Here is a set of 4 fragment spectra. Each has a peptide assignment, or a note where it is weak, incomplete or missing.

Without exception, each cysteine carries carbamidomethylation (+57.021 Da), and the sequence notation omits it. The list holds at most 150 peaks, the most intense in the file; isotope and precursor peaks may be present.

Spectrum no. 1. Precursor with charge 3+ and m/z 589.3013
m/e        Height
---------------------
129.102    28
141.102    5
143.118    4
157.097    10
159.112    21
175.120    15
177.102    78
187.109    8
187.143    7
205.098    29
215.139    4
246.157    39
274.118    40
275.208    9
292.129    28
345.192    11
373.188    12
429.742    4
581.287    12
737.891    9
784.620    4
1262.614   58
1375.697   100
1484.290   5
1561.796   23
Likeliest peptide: GFSVITMGDVVREEAR
Estimated confidence: 99%
Mods: none
Error: -0.5 ppm
Share of listed intensity explained: 87%
Neutral mass: 1764.882 Da
Marked peaks:
* 175.120 = y1
* 246.157 = y2
* 429.742 = y7 2+
* 581.287 = y10 2+
* 1262.614 = y11
* 1375.697 = y12
* 737.891 = y13 2+
* 1561.796 = y14
* 205.098 = b2
* 292.129 = b3
* 274.118 = b3-H2O
* 373.188 = b4-H2O
* 177.102 = a2
* 159.112 = int(SV-CO)
* 187.109 = int(SV)
* 187.143 = int(IT-CO)
* 215.139 = int(IT)

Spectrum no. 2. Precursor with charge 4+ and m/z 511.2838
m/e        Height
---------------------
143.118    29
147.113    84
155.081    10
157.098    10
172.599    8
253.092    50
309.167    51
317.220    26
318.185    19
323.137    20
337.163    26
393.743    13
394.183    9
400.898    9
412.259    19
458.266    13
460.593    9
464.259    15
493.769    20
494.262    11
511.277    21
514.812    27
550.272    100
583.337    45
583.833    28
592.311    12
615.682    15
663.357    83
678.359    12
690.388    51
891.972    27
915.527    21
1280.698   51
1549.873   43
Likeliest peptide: AGAHGVGIVDHIEDRVVGIK
Estimated confidence: 99%
Mods: none
Error: -0.4 ppm
Share of listed intensity explained: 75%
Neutral mass: 2041.106 Da
Marked peaks:
* 147.113 = y1
* 317.220 = y3
* 393.743 = y7 2+
* 915.527 = y8
* 458.266 = y8 2+
* 514.812 = y9 2+
* 583.337 = y10 2+
* 1280.698 = y11
* 690.388 = y12 2+
* 460.593 = y12 3+
* 1549.873 = y14
* 337.163 = b4
* 394.183 = b5
* 550.272 = b7
* 663.357 = b8
* 891.972 = b18 2+
* 309.167 = a4
* 157.098 = int(GV)
* 253.092 = int(DH)

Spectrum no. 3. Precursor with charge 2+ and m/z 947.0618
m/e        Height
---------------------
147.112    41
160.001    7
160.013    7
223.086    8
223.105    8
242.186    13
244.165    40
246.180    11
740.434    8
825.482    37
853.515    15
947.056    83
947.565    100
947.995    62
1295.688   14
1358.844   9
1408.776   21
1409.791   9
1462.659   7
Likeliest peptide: RLIEEVIQDAQLKIPK
Estimated confidence: 90%
Mods: none
Error: -0.2 ppm
Share of listed intensity explained: 76%
Neutral mass: 1892.109 Da
Marked peaks:
* 147.112 = y1
* 244.165 = y2
* 740.434 = b6
* 853.515 = b7
* 1295.688 = b11
* 1408.776 = b12
* 825.482 = b14 2+
* 947.056 = precursor 2+
* 242.186 = int(LK)
* 947.565 = precursor 2+ isotope
* 1409.791 = b12 isotope

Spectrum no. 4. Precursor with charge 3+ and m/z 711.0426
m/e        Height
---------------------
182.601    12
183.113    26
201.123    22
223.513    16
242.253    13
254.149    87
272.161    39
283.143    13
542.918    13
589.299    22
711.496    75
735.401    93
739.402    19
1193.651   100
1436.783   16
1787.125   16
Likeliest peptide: LSALYFDGAPFTLPFTDKK
Estimated confidence: 60%
Neutral mass: 2130.106 Da
Marked peaks:
* 735.401 = y6
* 1193.651 = y10
* 201.123 = b2
* 272.161 = b3
* 183.113 = b2-H2O
* 254.149 = b3-H2O
* 589.299 = int(PFTDK)

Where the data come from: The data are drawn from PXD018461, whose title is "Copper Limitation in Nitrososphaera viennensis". The sample is from Nitrososphaera viennensis EN76. The proteins underwent trypsin digestion. Acquired on Q Exactive Plus. Fragment m/z values are singly charged equivalents where a charge could be assigned, and as recorded otherwise.